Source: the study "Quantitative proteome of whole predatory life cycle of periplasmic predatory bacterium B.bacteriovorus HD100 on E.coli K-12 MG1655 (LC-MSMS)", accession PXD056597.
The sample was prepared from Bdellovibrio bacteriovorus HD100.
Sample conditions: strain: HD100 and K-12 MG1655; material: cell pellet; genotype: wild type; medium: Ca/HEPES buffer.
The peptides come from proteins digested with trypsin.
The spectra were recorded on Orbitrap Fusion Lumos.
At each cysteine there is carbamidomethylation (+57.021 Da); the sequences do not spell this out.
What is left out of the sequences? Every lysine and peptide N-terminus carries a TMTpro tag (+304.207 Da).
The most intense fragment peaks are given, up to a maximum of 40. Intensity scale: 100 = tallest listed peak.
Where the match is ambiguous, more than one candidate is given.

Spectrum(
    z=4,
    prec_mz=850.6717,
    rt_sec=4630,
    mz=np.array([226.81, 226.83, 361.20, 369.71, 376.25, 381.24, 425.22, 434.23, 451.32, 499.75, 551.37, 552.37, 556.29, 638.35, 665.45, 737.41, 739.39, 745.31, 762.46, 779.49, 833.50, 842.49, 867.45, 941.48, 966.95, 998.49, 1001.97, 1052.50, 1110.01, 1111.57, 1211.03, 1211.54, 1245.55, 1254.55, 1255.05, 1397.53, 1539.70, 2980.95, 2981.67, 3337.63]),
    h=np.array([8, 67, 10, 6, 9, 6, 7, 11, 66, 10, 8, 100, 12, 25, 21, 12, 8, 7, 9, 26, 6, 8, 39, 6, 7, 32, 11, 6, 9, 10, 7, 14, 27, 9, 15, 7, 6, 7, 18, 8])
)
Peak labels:
376.25,b1
381.24,y4-H2O++
451.32,y1
552.37,y2
638.35,b3
665.45,y3
739.39,b4
762.46,y4-NH3
779.49,y4
867.45,b5
998.49,b6
1001.97,b15++
1052.50,b16++
1110.01,b17++
1111.57,b7
1211.03,b19++
1211.54,b19++ isotope
1245.55,b20-H2O++
1254.55,b20++
1255.05,b20++ isotope
Putative peptide: AFDTQMISSMQYSHATDSDSINLTK (confident)
Formula: C133[13C]14H233N33[15N]4O50S2
Calculated monoisotopic mass: 3398.6620 Da
Precursor error: -1.3 ppm
Matched intensity: 66%
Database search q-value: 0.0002
Protein match: Uncharacterized protein (Bd3000, Q6MIZ4)
Location: 173-197
Organism: Bdellovibrio bacteriovorus
Observed mass: 3398.658 Da
Order not fixed by the main ion series: F2-D3, S8-A15, S18-D19